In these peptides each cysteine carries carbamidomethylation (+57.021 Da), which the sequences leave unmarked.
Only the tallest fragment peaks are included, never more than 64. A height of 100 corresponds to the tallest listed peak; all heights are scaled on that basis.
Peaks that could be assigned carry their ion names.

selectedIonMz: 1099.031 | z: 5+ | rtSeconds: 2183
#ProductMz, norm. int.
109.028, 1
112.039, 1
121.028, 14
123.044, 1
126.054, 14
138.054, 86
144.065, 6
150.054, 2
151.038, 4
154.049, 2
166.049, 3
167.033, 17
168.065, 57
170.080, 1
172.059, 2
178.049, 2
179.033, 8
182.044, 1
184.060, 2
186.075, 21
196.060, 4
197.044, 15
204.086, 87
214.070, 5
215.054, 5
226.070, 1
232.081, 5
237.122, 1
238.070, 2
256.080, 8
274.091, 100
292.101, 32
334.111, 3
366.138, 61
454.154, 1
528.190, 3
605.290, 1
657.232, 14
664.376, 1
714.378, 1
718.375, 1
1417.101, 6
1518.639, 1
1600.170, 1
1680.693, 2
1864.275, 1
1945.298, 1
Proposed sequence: no reliable match

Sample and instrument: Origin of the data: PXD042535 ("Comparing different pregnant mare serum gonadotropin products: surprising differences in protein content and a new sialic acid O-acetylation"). The sample comes from Equus caballus. Experimental condition: material: pregnant mare serum gonadotropin product; product: company B. Proteolysis: trypsin. The measurements were made on Q Exactive.